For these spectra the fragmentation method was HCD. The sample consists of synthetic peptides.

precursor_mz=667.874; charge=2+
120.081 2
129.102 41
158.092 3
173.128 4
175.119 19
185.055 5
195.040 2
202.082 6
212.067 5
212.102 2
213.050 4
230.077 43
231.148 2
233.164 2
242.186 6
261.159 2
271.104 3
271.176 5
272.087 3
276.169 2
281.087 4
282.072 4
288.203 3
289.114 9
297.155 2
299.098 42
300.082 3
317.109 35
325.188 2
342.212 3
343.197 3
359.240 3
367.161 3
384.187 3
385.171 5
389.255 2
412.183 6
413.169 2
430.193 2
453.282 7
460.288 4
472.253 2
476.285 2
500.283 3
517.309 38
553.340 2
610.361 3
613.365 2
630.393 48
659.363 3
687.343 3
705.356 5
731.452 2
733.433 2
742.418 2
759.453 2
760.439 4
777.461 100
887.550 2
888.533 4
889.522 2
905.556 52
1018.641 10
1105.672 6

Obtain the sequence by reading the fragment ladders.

Precursor: m/z 667.874; charge: 2+; neutral mass: 1333.733 Da.

y-ion series, C-terminus onward, starting at 19.018 (water plus a proton):
y1 175.119: +156.101 = R
y2 288.203: +113.084 = L/I
y3 359.240: +71.037 = A
y4 460.288: +101.048 = T
y5 517.309: +57.021 = G
y6 630.393: +113.084 = L/I
y7 777.461: +147.068 = F
y8 905.556: +128.095 = K
y9 1018.641: +113.085 = L/I
y10 1105.672: +87.031 = S
The gap from the last y ion to the whole peptide (MH+) is 229.07, which corresponds to perhaps D + N (order unknown)

b ions: N-terminus first, starting mass one proton (1.007):
b2 230.077: +229.070 = perhaps D + N (order unknown)
b3 317.109: +87.032 = S
b4 430.193: +113.084 = L/I
b6 705.356: +275.163 = perhaps F + K (order unknown)

Sequence with mass gaps: (229.070 Da)SLKFLGTALR. I and L are not distinguished.

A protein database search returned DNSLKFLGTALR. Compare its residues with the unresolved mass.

DN accounts for the 229.070 gap (calc. 229.070).
Calculated mass 1333.735 Da; observed 1333.733 Da.

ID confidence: very high
Labelled peaks:
immonium F 120.081
y1-17 158.092
y1 175.119
a2 202.082
b2-18 212.067
b2-17 213.050
b2 230.077
internal FL-28 233.164
internal LK 242.186
internal FL 261.159
y2-17 271.176
internal KF 276.169
y2 288.203
a3 289.114
b3-18 299.098
b3-17 300.082
b3 317.109
y3-17 342.212
internal LGTA 343.197
y3 359.240
internal LKF 389.255
b4-18 412.183
b4-17 413.169
b4 430.193
y8^2+ 453.282
y4 460.288
internal SLKF 476.285
y5-17 500.283
y5 517.309
y10^2+ 553.340
y11^2+ 610.361
y6-17 613.365
y6 630.393
parent-17^2+ 659.363
b6-18 687.343
b6 705.356
y7-18 759.453
y7-17 760.439
y7 777.461
y8-18 887.550
y8-17 888.533
y8 905.556
y9 1018.641
y10 1105.672